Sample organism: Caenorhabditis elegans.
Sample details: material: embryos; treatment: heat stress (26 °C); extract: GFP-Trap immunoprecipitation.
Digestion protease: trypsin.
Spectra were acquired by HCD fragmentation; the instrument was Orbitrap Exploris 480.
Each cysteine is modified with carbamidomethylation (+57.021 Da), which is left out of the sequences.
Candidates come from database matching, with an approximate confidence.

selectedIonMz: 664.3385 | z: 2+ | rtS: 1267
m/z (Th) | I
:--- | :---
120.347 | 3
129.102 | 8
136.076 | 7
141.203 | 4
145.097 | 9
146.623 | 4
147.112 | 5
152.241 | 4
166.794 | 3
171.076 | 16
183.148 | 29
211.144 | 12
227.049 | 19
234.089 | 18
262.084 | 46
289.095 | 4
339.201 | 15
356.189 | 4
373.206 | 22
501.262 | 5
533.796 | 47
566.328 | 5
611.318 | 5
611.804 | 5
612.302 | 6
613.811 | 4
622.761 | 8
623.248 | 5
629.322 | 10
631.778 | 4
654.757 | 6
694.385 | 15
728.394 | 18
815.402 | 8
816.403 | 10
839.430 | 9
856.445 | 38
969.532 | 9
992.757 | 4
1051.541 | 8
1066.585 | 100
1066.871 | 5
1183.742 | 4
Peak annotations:
- y1, 147.112
- y3, 373.206
- y4, 501.262
- y5, 629.322
- y6, 728.394
- y7, 856.445
- y8, 969.532
- y9, 1066.585
- y9 2+, 533.796
- y10 2+, 613.811
- b2, 262.084
- y1-H2O, 129.102
- y5-H2O, 611.318
- y5-NH3, 612.302
- y6-NH3 2+, 356.189
- a2, 234.089
- internal PI-CO, 183.148
- internal PI, 211.144
- internal PIQ, 339.201
- internal PIQVQ, 566.328
- internal PIQVQQ, 694.385
Ranking: {"TCPIQVQQPEK": "confident, 99%"}
Monoisotopic mass: 1326.6602 Da; Precursor error: +1.7 ppm; Backbone bonds with an ion: 9 of 10; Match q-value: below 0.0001; Protein: Prostaglandin E synthase 2 (pges-2, Q21925); Position in protein: 34-44; Precursor neutral mass: 1326.662 Da; Order taken from the database: P9-E10